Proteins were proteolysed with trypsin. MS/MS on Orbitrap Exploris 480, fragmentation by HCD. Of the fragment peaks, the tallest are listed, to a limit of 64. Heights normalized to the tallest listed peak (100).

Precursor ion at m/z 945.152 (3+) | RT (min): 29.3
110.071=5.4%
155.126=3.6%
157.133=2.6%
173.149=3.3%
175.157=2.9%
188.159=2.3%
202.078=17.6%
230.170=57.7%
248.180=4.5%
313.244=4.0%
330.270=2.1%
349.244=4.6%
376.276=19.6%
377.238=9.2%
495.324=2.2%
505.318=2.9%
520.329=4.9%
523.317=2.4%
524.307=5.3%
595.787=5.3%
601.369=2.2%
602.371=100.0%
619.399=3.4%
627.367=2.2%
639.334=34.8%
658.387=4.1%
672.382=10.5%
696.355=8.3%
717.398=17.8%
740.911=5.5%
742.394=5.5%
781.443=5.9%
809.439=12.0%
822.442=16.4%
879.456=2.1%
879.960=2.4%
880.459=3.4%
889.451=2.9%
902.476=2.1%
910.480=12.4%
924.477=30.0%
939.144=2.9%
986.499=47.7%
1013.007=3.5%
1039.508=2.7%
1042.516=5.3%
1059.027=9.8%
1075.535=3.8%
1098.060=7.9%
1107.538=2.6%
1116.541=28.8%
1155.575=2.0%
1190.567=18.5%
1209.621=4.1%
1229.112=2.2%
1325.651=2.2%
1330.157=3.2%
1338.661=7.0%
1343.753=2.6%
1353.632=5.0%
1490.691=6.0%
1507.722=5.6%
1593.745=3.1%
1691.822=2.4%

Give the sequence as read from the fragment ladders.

The precursor, m/z 945.152 with charge state 3+, has neutral mass 2832.434 Da.

y series, reading in from the C-terminus, initial value water plus a proton (19.018):
y1 376.276: +357.258 = K(+229.16)
y2 505.318: +129.042 = E
y3 602.371: +97.053 = P
y4 717.398: +115.027 = D
y6 889.451: +172.053 = a gap, perhaps D + G
y7 986.499: +97.048 = P
y8 1343.753: +357.254 = K(+229.16)
The last y ion falls 1489.69 short of MH+, which corresponds to residues not identified by this step

Reading the b ions from the N-terminus, with a proton (1.007) as the start:
b1 377.238: +376.231 = F with the terminal +229.16
b2 524.307: +147.069 = F
b3 639.334: +115.027 = D
b4 696.355: +57.021 = G
b5 809.439: +113.084 = L/I
b7 1075.535: +266.096 = a gap, perhaps E + H
b8 1190.567: +115.032 = D
b9 1353.632: +163.065 = Y
b10 1490.691: +137.059 = H

That gives [+229.1629]-FFDGL<gap 266.096>DYHK[+229.1629]P<gap 172.053>DPEK[+229.1629]; these steps do not settle the rest. Leu and Ile weigh the same, so both are written L.

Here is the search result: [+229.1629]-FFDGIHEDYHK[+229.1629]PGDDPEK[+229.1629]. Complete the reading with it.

266.096: HE, 266.102 by calculation
172.053: GD, 172.048 by calculation
Calculated mass 2832.433 Da; observed 2832.434 Da.

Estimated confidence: 0.99
Annotation:
ion	m/z
imm(H)	110.071
tag ion	230.170
a1	349.244
y1	376.276
b1	377.238
int HK[+229.1629]	495.324
y2	505.318
b2	524.307
b8(2+)	595.787
y3	602.371
int K[+229.1629]PGD	627.367
b3	639.334
int YHK[+229.1629]	658.387
y8(2+)	672.382
b4	696.355
y4	717.398
y9(2+)	740.911
a5	781.443
b5	809.439
y10(2+)	822.442
y11(2+)	879.960
y11(2+) iso1	880.459
y6	889.451
b11(2+)	924.477
precursor-H2O(3+)	939.144
y7	986.499
y13(2+)	1013.007
b14(2+)	1059.027
b7	1075.535
y15(2+)	1098.060
b15-H2O(2+)	1107.538
b15(2+)	1116.541
y16(2+)	1155.575
b8	1190.567
y17(2+)	1229.112
y8	1343.753
b9	1353.632
b10	1490.691